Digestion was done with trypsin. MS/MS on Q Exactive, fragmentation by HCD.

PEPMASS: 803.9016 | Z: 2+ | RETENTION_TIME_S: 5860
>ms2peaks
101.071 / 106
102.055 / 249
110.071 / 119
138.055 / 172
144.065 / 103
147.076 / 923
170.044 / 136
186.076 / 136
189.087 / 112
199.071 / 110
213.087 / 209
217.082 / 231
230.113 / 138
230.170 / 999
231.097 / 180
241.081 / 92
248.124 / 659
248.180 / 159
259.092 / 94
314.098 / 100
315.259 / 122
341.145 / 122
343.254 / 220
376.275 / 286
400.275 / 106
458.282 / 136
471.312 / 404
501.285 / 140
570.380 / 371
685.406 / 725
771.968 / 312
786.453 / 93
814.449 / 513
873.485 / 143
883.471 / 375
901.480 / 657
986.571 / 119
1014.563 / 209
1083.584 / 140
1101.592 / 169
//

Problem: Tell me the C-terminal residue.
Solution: Glutamine, i.e. Q.

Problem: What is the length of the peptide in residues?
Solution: 13 amino acid residues.

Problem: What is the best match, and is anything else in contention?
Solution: (+229.16)-LGAVDESLSEETQ
Posterior probability: 99%

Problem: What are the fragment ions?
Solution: intact tag 230.170 | y1 147.076 | b5 685.406 | y2 248.124 | b7 901.480 | b6 814.449 | b3 471.312 | b7-H2O 883.471 | b4 570.380 | E immonium 102.055 | ES internal 217.082 | b1 343.254 | b8 1014.563 | y2-NH3 231.097 | b9 1101.592 | a7 873.485 | b9-H2O 1083.584 | y2-H2O 230.113 | a1 315.259 | a8 986.571 | ES-CO internal 189.087 | ES-H2O internal 199.071 | b2 400.275 | Q immonium 101.071 | EE internal 259.092 | a6 786.453 | EE-H2O internal 241.081

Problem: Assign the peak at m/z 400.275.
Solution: m/z 400.275 corresponds to b2, i.e. the first 2 residues (LG), charge 1+.

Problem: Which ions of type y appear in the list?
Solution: y1 and y2.